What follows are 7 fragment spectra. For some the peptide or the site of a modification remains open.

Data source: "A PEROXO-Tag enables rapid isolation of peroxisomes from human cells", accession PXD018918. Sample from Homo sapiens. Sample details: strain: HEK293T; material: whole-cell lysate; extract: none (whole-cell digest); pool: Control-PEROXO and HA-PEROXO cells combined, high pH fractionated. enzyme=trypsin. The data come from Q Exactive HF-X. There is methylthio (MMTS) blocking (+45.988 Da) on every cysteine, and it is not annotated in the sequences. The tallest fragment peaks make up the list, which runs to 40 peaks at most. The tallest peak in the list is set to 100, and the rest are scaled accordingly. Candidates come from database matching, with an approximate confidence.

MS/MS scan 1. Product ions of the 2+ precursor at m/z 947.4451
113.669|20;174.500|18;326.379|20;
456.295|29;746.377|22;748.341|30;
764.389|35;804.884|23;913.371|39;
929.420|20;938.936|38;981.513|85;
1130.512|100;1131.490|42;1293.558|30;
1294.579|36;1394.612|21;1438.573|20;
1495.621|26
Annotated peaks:
456.295  y4
746.377  b7-H2O
748.341  y13²⁺
764.389  b7
804.884  y14²⁺
913.371  b8
938.936  precursor-NH3²⁺
981.513  y9
1130.512  y10
1293.558  y11
1394.612  y12
1438.573  b13
Assignment: GEVITTYCPANNEPIAR, 0.90
Precursor error: -0.2 ppm | Protein match: Alpha-aminoadipic semialdehyde dehydrogenase (ALDH7A1, P49419) | Taxon: Homo sapiens

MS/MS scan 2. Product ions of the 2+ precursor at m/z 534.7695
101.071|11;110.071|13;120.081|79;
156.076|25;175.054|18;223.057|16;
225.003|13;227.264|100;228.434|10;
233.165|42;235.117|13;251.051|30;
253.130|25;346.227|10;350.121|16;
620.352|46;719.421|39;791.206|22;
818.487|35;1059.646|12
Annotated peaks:
120.081  immonium F
223.057  a2
251.051  b2
350.121  b3
620.352  y6
719.421  y7
818.487  y8
Assignment: TCVVGFAGLR, 0.90
Precursor error: -1.1 ppm | Protein match: Telomere length regulation protein TEL2 homolog (TELO2, Q9Y4R8) | Taxon: Homo sapiens

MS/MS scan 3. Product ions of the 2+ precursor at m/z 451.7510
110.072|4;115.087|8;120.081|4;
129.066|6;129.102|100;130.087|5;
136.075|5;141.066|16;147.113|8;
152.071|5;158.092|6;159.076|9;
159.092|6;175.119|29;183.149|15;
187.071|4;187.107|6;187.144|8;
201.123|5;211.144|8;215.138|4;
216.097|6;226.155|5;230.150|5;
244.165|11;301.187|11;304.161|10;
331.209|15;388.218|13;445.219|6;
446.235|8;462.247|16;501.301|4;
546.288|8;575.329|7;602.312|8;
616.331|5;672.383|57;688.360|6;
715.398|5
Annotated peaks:
158.092  y1-NH3
175.119  y1
304.161  y2
546.288  y4
Assignment: KDILEER, 0.75 / TKEGVGSPK, 0.05
Another sequence also explains some of the peaks.

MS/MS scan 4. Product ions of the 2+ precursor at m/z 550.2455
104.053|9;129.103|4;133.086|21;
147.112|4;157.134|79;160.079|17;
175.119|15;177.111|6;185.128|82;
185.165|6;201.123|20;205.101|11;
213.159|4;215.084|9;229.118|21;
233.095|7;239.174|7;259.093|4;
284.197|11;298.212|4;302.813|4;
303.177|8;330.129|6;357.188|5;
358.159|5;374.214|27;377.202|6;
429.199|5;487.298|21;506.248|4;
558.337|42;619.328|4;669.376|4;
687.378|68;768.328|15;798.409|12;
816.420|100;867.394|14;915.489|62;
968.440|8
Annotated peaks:
104.053  immonium M
129.103  y1-H2O
147.112  y1
205.101  a2
215.084  b2-H2O
233.095  b2
377.202  y3
506.248  y4
619.328  y5
768.328  y6
867.394  y7
968.440  y8
Assignment: MTVCLETEK, 0.90
Precursor error: +0.5 ppm | Protein match: Biliverdin reductase A (BLVRA, P53004) | Taxon: Homo sapiens

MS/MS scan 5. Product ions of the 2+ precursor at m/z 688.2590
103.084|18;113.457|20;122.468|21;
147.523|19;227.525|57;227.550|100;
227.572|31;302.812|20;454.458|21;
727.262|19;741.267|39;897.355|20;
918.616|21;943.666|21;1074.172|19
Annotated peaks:
741.267  y6
897.355  y8
Assignment: LESCGVTSDNCR, 0.60

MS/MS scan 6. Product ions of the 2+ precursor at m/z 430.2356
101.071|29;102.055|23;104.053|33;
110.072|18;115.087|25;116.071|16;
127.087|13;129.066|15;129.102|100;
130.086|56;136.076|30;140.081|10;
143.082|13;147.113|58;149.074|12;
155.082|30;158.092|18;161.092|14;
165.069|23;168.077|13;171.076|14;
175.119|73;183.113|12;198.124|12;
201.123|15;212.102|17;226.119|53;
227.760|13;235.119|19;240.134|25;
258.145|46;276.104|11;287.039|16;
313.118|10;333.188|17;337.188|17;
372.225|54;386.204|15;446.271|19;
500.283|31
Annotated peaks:
101.071  a1
102.055  immonium E
158.092  a2
168.077  b2-H2O
175.119  y1
333.188  y3
446.271  y4
Assignment: QGEVLASR, 0.80 / QGIDLASR, 0.10
Another sequence also explains some of the peaks.

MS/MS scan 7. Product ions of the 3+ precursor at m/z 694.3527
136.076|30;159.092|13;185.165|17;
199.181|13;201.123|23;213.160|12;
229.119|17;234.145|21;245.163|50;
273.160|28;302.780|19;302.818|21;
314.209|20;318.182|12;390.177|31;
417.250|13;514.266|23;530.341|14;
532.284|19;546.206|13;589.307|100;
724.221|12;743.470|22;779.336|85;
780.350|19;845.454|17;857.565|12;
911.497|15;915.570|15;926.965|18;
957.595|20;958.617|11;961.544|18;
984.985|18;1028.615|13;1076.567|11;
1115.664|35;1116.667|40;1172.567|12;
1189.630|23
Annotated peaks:
136.076  immonium Y
201.123  a2
229.119  b2
234.145  y2
314.209  int LLS
390.177  y7²⁺
546.206  int PALCD
779.336  y7
845.454  y15²⁺
926.965  y16²⁺
1189.630  b10
Assignment: LDYFLLSHSLLPALCDSK, 0.90
Precursor error: -0.5 ppm | Protein match: DNA repair nuclease/redox regulator APEX1 (APEX1, P27695) | Taxon: Homo sapiens